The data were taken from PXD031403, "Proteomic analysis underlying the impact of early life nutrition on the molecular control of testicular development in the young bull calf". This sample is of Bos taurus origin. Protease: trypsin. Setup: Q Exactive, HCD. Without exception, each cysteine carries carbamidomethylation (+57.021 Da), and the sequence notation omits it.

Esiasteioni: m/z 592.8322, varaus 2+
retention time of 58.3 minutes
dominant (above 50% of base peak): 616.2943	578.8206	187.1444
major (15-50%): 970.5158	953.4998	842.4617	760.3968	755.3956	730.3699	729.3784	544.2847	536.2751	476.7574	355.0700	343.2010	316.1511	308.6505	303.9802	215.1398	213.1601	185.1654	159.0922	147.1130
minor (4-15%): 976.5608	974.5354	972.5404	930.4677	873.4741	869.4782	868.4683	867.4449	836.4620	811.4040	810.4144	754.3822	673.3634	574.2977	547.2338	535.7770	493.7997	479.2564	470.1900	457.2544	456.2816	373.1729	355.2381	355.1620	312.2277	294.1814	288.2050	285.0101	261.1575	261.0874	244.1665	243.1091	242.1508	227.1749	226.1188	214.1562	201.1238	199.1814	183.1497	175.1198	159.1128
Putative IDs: {"TIQLLPEQDK": 0.99}
Mods: none
Molecular formula: C52H89N13O18
Theoretical neutral mass: 1183.6449 Da
Precursor mass error: +4.2 ppm
Explained intensity: 39%
Bond coverage: 5 of 9
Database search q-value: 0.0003
Source protein: Microtubule associated protein 1A (MAP1A, A0A3Q1M9Z4)
Protein positions: 1318-1327
Protein's organism: Bos taurus
Stretches of unproven order: T1-I2, P6-D9
Peak annotations:
y_1 147.1130
a_2 187.1444
b_2 215.1398
y_5^2 308.6505
b_3 343.2010
int. PEQ 355.1620
y_3-NH3 373.1729
b_4 456.2816
int. PEQD 470.1900
y_8-H2O^2 476.7574
y_5 616.2943
y_6 729.3784
y_7 842.4617
y_8-NH3 953.4998
y_8 970.5158